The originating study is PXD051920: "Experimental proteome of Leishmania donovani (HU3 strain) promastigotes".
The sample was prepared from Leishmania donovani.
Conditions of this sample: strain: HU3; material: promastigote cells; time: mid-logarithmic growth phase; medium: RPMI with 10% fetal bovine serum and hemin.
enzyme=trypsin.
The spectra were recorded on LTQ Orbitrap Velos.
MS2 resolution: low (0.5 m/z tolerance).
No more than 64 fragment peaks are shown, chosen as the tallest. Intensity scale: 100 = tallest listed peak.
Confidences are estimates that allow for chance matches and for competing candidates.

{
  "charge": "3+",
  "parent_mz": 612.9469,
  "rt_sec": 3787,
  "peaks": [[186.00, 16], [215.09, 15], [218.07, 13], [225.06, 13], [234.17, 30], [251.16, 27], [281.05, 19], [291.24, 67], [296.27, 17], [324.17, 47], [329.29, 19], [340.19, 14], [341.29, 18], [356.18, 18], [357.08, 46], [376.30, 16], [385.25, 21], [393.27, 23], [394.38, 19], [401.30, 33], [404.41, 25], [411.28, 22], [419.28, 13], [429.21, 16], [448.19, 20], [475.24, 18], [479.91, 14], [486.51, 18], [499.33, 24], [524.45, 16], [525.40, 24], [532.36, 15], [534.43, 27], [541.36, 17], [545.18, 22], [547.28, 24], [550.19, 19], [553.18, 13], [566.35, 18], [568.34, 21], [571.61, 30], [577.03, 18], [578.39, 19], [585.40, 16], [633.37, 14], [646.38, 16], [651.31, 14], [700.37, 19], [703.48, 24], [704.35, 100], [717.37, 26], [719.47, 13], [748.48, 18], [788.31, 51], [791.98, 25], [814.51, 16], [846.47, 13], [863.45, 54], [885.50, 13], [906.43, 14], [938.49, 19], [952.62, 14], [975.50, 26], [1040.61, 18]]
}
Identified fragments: 234.17 [y2], 291.24 [y3], 324.17 [y6²⁺ or b3-H2O], 401.30 [a4], 404.41 [y4], 411.28 [b4-H2O], 429.21 [b4], 525.40 [y10²⁺], 532.36 [y5], 646.38 [y6], 700.37 [b6-NH3], 703.48 [y7], 704.35 [y13²⁺], 717.37 [b6], 748.48 [y14²⁺], 788.31 [b7], 863.45 [y8], 975.50 [y9-NH3]
Candidates:
  EIVSC[+57.0215]QAGQ[+0.9840]C[+57.0215]GNQIGSK - 0.55
  EIVSC[+57.0215]Q[+0.9840]AGQC[+57.0215]GNQIGSK - 0.25
  EIVSC[+57.0215]QAGQC[+57.0215]GNQIGSK at M+1 - 0.10
Measured neutral mass: 1835.819 Da